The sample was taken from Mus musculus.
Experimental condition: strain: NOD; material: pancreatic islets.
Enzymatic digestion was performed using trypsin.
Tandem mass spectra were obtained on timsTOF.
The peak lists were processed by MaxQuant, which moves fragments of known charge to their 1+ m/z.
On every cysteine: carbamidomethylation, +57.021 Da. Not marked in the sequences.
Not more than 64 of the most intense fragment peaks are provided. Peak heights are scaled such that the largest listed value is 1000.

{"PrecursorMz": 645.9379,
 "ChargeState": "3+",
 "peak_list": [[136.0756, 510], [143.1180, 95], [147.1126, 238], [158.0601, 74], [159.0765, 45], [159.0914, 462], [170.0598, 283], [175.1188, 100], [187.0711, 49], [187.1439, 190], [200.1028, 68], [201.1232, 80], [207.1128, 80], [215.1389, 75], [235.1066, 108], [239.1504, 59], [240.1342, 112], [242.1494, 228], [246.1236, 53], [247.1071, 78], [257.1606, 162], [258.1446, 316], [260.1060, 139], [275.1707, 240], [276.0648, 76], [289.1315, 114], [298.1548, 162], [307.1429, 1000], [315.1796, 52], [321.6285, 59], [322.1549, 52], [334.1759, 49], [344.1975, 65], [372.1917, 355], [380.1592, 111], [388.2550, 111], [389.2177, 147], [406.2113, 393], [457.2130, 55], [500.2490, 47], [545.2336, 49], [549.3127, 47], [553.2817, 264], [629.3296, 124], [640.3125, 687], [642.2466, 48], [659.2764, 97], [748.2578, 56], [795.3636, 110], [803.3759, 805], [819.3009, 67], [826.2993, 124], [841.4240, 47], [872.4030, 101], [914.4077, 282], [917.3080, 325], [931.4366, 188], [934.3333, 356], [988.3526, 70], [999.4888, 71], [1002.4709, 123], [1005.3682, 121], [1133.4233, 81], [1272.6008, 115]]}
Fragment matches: y1 +K = 147.1126; y2 +C = 307.1429; y3 +V = 406.2113; y4 +F = 553.2817; y5 +S = 640.3125; y6 +Y = 803.3759; y7 +Q = 931.4366; y8 +A = 1002.4709; b2 +WK = 315.1796; b4 +DD = 545.2336; b5 +N = 659.2764; b6 +C = 819.3009; b7 +D = 934.3333; b8 +A = 1005.3682; b9 +Q = 1133.4233; y2-H2O = 289.1315; y7-NH3 = 914.4077; y7-H2O 2+ = 457.2130; b2-NH3 = 298.1548; b5-NH3 = 642.2466; b5-NH3 2+ = 321.6285; b7-NH3 = 917.3080; b8-NH3 = 988.3526; int(DA-CO) = 159.0765; int(DA) = 187.0711; int(AQ) = 200.1028; int(SF-CO) = 207.1128; int(SF) = 235.1066; int(VC) = 260.1060; int(CD) = 276.0648; int(SFV) = 334.1759; immonium Y = 136.0756; immonium W = 159.0914
Proposed peptides: {"WKDDNCDAQYSFVCK": "99%"}
Modified residues: only the fixed ones
Calculated mass: 1934.7927 Da
Error: -0.4 ppm
Intensity explained: 65%
Cleavages seen: 12 of 14
Protein: Lithostathine-1 (Reg1, P43137)
Position in protein: 148-162
Order taken from the database: W1-K2